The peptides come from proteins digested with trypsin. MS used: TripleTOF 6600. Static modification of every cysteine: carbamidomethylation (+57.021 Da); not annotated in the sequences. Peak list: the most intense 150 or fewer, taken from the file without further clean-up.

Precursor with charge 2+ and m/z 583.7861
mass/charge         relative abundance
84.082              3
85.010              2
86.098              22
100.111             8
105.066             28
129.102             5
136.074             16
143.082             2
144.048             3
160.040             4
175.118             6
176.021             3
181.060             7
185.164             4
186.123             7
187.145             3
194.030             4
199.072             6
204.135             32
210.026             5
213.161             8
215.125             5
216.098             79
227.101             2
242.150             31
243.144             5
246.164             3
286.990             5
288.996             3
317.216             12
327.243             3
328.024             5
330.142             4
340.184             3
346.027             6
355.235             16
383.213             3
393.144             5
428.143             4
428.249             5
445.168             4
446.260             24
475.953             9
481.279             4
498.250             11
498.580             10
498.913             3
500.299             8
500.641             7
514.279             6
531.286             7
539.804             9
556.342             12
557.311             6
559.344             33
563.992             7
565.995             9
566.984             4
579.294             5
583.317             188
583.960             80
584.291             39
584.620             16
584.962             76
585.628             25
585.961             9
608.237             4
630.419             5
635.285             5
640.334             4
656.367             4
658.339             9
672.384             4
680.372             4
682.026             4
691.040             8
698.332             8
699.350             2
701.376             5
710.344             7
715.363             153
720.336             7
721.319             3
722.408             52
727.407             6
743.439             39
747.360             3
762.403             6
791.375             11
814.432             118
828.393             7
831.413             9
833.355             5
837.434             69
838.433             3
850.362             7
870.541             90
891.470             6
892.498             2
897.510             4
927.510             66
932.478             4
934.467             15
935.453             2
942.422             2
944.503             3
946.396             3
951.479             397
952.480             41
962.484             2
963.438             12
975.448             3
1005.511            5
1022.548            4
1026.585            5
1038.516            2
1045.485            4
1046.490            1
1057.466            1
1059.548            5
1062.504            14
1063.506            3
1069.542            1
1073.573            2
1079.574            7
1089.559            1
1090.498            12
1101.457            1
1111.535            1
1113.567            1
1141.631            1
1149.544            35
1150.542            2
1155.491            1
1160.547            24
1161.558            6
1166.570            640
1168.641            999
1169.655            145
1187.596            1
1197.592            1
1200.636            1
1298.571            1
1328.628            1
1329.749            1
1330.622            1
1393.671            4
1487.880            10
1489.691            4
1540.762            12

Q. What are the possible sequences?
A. SQNDYIELGK
Posterior probability: 99%
Close rivals: nothing close

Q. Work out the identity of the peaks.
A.
- 86.098: Imm-L/I
- 129.102: y1-H2O
- 136.074: Imm-Y
- 186.123: y2-H2O
- 199.072: b2-NH3
- 204.135: y2
- 216.098: b2
- 317.216: y3
- 330.142: b3
- 428.143: b4-NH3
- 428.249: y4-H2O
- 445.168: b4
- 446.260: y4
- 559.344: y5
- 608.237: b5
- 721.319: b6
- 722.408: y6
- 837.434: y7
- 838.433: y7 13C
- 850.362: b7
- 951.479: y8
- 952.480: y8 13C
- 963.438: b8
- 1062.504: y9-NH3
- 1063.506: y9-NH3 13C
- 1166.570: prec

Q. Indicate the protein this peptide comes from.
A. Cell division protein ZapE (zapE, A0A120G9A4), residues 286 to 295 (shared; other genes: 4).